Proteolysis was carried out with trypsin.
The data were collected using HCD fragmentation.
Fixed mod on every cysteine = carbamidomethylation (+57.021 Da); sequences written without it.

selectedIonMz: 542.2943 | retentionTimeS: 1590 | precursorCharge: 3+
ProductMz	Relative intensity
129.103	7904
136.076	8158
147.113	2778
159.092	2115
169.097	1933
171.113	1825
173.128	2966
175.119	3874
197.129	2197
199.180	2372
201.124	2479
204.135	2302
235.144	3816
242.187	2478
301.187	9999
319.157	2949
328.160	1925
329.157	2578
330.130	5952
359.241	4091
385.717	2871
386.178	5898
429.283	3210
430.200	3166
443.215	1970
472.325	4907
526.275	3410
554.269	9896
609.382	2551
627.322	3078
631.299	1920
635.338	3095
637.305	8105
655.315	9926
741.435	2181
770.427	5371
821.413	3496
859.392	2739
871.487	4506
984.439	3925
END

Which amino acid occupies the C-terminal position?
Residue: lysine (K).

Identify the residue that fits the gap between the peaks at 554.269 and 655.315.
The peaks are 101.046 apart, matching threonine (T) with residue mass 101.048.

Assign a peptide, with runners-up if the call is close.
RGDGPATVDDVLKPGK
How sure: very high, 99%
Close rivals: n/a

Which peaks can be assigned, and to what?
y1 +K 147.11
y2 +G 204.14
y3 +P 301.19
y4 +K 429.28
y8 871.49
b3 +RGD 329.16
b4 +G 386.18
b6 +PA 554.27
b7 +T 655.32
b7²⁺ 328.16
b10 +VDD 984.44
y1-H2O 129.10
b7-H2O 637.31
b7-H2O²⁺ 319.16
a6 526.28
a7 627.32
internal-PA 169.10
internal-TV-CO 173.13
internal-TV 201.12
internal-LK 242.19
internal-VDD 330.13
internal-DDVL 443.22